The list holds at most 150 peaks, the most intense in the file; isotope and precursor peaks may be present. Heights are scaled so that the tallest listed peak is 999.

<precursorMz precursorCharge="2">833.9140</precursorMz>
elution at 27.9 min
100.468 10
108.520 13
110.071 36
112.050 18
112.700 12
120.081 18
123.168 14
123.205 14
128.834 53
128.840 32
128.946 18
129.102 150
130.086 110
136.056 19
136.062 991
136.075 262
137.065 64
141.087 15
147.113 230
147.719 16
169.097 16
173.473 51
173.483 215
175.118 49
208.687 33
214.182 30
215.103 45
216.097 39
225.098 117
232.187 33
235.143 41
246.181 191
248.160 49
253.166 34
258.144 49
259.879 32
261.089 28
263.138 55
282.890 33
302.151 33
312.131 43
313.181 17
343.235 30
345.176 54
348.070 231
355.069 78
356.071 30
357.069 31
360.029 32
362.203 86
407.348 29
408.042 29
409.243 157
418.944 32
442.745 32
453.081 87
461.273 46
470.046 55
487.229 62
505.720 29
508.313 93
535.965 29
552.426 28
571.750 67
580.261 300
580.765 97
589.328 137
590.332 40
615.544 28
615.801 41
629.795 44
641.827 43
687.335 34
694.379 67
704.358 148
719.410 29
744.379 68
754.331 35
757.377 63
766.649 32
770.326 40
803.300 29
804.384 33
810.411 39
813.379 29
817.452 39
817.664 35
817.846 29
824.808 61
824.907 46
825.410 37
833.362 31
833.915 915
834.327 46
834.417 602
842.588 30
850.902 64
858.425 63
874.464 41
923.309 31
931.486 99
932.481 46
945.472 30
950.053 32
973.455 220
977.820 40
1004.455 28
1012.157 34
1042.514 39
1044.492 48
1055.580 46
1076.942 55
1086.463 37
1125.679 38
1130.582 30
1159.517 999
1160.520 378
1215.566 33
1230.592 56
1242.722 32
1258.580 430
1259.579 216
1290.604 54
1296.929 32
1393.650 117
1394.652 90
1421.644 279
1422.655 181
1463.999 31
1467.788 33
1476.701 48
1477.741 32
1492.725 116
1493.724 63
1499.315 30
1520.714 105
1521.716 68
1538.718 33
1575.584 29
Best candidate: LRNMTGANDADVYVK, 0.99
Modified residues: none
Explained intensity: 57%
Stretches of unproven order: L1-A7
Fragment ions: 129.102 -> y1-H2O, 130.086 -> y1-NH3, 136.075 -> imm(Y), 147.113 -> y1, 215.103 -> int(DV), 235.143 -> int(VY-CO), 246.181 -> y2, 253.166 -> b2-NH3, 263.138 -> int(VY), 409.243 -> y3, 487.229 -> b9²⁺, 508.313 -> y4, 571.750 -> b11-NH3²⁺, 580.261 -> b11²⁺, 580.765 -> b11²⁺ 13C, 629.795 -> b12²⁺, 694.379 -> y6, 744.379 -> b7, 824.907 -> precursor-H2O²⁺, 825.410 -> precursor-H2O²⁺ 13C, 833.915 -> precursor²⁺, 834.417 -> precursor²⁺ 13C, 858.425 -> b8, 973.455 -> b9, 1044.492 -> b10, 1159.517 -> b11, 1160.520 -> b11 13C, 1230.592 -> a12, 1258.580 -> b12, 1259.579 -> b12 13C, 1393.650 -> a13, 1394.652 -> a13 13C, 1421.644 -> b13, 1422.655 -> b13 13C, 1492.725 -> a14, 1493.724 -> a14 13C, 1520.714 -> b14, 1521.716 -> b14 13C

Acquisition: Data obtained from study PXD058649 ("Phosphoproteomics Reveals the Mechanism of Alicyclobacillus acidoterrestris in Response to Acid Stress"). This sample is of Alicyclobacillus acidoterrestris origin. Conditions of this sample: material: cells; medium: AAM medium. Proteins were digested with trypsin. The fragmentation method was HCD, and the measurements were made on Q Exactive HF.